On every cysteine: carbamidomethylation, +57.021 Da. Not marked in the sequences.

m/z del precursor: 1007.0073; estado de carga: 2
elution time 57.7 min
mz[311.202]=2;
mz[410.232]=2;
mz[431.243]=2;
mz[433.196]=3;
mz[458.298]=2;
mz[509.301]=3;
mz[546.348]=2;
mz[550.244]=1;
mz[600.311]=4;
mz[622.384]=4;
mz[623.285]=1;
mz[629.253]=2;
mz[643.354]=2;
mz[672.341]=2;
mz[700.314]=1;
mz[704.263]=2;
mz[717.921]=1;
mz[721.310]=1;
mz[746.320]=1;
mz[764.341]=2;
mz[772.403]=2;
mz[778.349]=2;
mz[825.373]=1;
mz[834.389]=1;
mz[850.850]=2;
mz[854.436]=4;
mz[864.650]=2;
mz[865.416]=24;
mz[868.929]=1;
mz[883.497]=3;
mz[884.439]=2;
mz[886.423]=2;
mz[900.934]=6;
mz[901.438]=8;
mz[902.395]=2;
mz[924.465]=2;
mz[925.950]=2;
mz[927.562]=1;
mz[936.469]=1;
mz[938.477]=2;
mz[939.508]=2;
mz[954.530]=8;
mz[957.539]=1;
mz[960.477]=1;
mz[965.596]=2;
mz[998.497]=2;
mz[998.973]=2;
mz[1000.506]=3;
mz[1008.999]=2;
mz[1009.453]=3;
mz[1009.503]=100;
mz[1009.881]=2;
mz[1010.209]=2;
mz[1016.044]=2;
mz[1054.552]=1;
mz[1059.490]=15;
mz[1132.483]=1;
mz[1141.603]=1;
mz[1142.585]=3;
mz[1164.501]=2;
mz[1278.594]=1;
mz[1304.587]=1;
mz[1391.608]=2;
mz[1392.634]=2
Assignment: VLAPQINFAPEIASEEER
Match probability: 90%
Other contenders: nothing close
Modified residues: none | Formula: C89H141N23O30 | Explained intensity: 31% | Bond coverage: 7 of 17 | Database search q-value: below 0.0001 | Measured neutral mass: 2012.000 Da | Residues whose order the peaks leave open: V1-L2, P4-Q5, N7-F8, P10-E15, E16-R18
Identified fragments:
410.232 → internal LAPQ
433.196 → y3
509.301 → b5
600.311 → internal PQINF
622.384 → b6
865.416 → y15(2+)
883.497 → b8
900.934 → y16(2+)
901.438 → y16(2+) M+1
954.530 → b9
998.497 → precursor-NH3(2+)
1059.490 → y9
1391.608 → y12

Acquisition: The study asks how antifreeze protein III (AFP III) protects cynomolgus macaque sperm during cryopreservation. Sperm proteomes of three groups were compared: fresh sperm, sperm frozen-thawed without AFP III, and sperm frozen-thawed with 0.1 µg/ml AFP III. Sample conditions: organism: Macaca fascicularis; material: sperm. Cleavage enzyme: trypsin. Instrument used: timsTOF Pro.